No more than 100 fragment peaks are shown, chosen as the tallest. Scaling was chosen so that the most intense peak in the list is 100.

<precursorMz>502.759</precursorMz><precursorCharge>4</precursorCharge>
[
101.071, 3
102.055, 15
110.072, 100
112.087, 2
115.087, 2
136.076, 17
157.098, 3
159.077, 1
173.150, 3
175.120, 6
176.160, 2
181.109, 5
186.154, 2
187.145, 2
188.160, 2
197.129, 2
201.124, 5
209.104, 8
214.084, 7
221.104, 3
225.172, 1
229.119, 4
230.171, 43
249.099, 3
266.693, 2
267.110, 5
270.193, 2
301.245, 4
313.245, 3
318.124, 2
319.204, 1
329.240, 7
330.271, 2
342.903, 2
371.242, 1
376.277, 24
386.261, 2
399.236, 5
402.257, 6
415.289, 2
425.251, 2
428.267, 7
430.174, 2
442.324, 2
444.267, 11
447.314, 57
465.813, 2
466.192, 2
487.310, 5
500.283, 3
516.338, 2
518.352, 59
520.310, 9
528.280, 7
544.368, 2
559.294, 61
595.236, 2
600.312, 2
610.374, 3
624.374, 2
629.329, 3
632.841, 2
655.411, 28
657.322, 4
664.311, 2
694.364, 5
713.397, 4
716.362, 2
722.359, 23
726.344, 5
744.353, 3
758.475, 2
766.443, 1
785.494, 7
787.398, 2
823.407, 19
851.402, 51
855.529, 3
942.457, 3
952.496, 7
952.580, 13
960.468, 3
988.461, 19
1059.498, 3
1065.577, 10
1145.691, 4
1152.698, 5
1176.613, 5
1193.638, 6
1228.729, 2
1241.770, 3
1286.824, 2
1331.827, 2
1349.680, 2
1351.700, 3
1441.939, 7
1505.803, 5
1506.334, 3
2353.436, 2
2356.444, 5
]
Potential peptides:
#1 RLEEESAQLK(tmt)EMC(cam)R (confidence 90%)
Formula: C79[13C]4H143N24[15N]O28S2; Matched intensity: 17%; Backbone bonds with an ion: 11 of 13; Protein: Rab GTPase-activating protein 1 (RABGAP1, Q9Y3P9); Protein positions: 904-917; Order taken from the database: R1-L2, M12-C13
Peak annotations: 230.171: tag ion | 102.055: imm E | 1065.577: y6 | 528.280: b4 | 952.496: y5 | 175.120: y1 | 1193.638: y7 | 399.236: b3 | 726.344: b6-H2O | 1176.613: y7-NH3 | 657.322: b5 | 500.283: a4 | 1351.700: y9 | 629.329: a5 | 744.353: b6 | 101.071: imm Q | 466.192: y3 | 632.841: y8²⁺ | 716.362: a6 | 270.193: b2 | 112.087: imm R-NH3 | 595.236: y4 | 318.124: y2-NH3 | 371.242: a3

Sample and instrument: The sample was sourced from Homo sapiens. The sample: strain: iPSC line with NKX2-1 GFP and SFTPC tdTomato reporters; material: iPSC-derived alveolar epithelial type 2 cells; genotype: doxycycline-inducible KRAS G12D in AAVS1; extract: whole proteome; tmt mix: doxycycline vs vehicle. The protein sample was treated with trypsin for digestion. Acquisition instrument: Q Exactive HF-X. Fragment peaks have been charge-reduced to 1+ wherever their charge could be determined.